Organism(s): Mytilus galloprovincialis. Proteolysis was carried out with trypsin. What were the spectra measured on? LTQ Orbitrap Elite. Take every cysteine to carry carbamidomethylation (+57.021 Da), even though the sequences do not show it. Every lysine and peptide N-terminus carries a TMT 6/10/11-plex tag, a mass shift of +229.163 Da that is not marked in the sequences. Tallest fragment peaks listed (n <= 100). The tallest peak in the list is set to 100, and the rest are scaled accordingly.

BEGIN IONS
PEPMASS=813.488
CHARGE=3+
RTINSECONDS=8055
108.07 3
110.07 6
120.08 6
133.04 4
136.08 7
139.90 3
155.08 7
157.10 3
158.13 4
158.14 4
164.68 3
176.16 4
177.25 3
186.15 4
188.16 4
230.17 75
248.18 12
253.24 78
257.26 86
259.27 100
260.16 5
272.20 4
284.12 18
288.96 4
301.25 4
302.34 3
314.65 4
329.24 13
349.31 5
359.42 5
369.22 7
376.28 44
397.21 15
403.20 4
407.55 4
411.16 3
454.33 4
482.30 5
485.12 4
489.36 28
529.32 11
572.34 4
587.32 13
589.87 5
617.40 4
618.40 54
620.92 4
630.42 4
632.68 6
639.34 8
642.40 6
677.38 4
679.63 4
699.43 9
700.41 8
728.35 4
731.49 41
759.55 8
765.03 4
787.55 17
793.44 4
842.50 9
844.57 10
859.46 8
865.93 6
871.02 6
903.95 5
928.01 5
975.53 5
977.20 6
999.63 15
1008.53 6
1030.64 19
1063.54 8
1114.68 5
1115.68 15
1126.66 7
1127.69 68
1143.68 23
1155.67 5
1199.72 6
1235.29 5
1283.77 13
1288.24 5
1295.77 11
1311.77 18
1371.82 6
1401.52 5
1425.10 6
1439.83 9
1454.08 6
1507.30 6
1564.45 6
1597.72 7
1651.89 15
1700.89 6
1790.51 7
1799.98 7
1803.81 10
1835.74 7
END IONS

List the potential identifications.
VTKPDGSPAPGELIEIK
Probability correct: 99%

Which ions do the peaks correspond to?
[(230.17, "whole tag"), (284.12, "int PGE"), (301.25, "a1+"), (329.24, "b1+"), (376.28, "y1+"), (397.21, "int PGEL"), (489.36, "y2+"), (572.34, "b7++"), (618.40, "y3+"), (639.34, "int PGELIE"), (731.49, "y4+"), (759.55, "a3+"), (787.55, "b3+"), (844.57, "y5+"), (999.63, "b5+"), (1030.64, "y7+"), (1115.68, "a7+"), (1126.66, "b7-NH3+"), (1127.69, "y8+"), (1143.68, "b7+"), (1283.77, "a9+"), (1295.77, "y10+"), (1311.77, "b9+"), (1439.83, "y12+")]